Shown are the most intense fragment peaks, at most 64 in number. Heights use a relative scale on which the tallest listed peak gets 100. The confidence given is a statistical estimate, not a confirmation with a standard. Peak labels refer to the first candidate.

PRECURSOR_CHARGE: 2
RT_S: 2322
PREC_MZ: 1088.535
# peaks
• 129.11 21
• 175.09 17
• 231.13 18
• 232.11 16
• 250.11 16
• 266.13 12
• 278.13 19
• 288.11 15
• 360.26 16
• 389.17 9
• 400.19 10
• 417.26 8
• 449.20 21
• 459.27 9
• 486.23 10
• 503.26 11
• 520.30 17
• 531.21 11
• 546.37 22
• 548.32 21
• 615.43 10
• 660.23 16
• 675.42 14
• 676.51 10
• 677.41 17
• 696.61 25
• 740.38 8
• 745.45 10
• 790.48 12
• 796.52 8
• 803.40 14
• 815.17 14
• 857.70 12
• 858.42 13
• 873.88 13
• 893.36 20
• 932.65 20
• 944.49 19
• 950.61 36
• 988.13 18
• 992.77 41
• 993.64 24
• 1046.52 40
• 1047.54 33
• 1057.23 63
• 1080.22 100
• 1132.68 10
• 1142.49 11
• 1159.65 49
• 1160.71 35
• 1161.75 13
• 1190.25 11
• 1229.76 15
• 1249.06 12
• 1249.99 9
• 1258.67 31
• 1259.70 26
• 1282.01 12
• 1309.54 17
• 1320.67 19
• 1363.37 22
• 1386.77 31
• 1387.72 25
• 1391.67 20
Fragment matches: 175.09 -> y1 | 250.11 -> a2 | 278.13 -> b2 | 360.26 -> y3 | 449.20 -> b4 | 520.30 -> a5 | 531.21 -> b5-NH3 | 546.37 -> y5 | 548.32 -> b5 | 675.42 -> y6 | 677.41 -> b6 | 790.48 -> b7 | 803.40 -> y7 | 815.17 -> y14++ | 932.65 -> y8 | 1046.52 -> y9 | 1047.54 -> y9 M+1 | 1159.65 -> y10 | 1160.71 -> y10 M+1 | 1258.67 -> y11 | 1259.70 -> y11 M+1 | 1386.77 -> y12 | 1387.72 -> y12 M+1
Candidates:
* NYNGVEIQVLNEQEGEKGR (confidence 0.99)
Modifications: none | Monoisotopic mass: 2175.0556 Da | Share of listed intensity explained: 41% | Protein: Methylcytosine dioxygenase TET2 (Tet2, Q4JK59) | Position in protein: 167-185 | Observed mass: 2175.055 Da | Order not fixed by the main ion series: N1-Y2, N3-G4, G15-E16, K17-G18

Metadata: Taxon: Mus musculus. Sample details: strain: TX1072 female embryonic stem cell line or derived clone; material: embryonic stem cell nuclear extract; extract: anti-FLAG immunoprecipitation, on-bead digest. The enzyme used for digestion was trypsin. Recorded with HCD fragmentation (instrument: Orbitrap Fusion). Fragments were measured at unit resolution, so match them within 0.5 m/z.